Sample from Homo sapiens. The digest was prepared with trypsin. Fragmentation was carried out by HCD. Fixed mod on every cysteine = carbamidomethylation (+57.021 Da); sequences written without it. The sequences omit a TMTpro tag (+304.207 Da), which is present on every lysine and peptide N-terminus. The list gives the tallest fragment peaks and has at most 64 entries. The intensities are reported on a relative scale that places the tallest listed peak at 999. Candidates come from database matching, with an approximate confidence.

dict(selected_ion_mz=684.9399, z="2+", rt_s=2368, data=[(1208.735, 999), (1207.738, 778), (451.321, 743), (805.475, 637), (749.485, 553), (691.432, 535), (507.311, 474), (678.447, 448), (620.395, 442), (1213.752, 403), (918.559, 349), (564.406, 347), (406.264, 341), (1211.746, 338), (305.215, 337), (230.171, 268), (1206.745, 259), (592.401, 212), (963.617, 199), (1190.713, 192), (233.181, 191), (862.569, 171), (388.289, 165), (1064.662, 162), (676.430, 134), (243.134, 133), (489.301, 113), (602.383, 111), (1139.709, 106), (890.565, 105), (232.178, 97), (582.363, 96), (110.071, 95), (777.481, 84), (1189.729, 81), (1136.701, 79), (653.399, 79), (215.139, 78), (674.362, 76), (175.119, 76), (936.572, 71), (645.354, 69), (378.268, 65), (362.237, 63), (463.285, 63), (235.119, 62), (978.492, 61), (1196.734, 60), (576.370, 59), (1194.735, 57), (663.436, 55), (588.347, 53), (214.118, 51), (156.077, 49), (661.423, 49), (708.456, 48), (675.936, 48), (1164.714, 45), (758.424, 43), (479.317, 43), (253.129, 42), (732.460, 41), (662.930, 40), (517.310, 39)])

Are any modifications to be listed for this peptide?
No, none.

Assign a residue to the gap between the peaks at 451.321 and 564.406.
The residue mass of leucine or isoleucine (L/I) is 113.084, which matches the gap of 113.085.

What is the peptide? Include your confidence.
TTIANLK - very strong

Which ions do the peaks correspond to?
215.139 (internal TI), 305.215 (tag ion), 378.268 (a1), 406.264 (b1), 451.321 (y1), 479.317 (a2), 489.301 (b2-H2O), 507.311 (b2), 564.406 (y2), 592.401 (a3), 602.383 (b3-H2O), 620.395 (b3), 661.423 (y3-NH3), 663.436 (a4), 675.936 (p-H2O^2+), 676.430 (p-NH3^2+), 678.447 (y3), 691.432 (b4), 732.460 (y4-NH3), 749.485 (y4), 777.481 (a5), 805.475 (b5), 862.569 (y5), 890.565 (a6), 918.559 (b6), 963.617 (y6)

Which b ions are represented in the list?
b1, b2, b3, b4, b5 and b6.

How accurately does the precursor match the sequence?
Referenced to the computed m/z of 684.9389, the error is +1.4 ppm.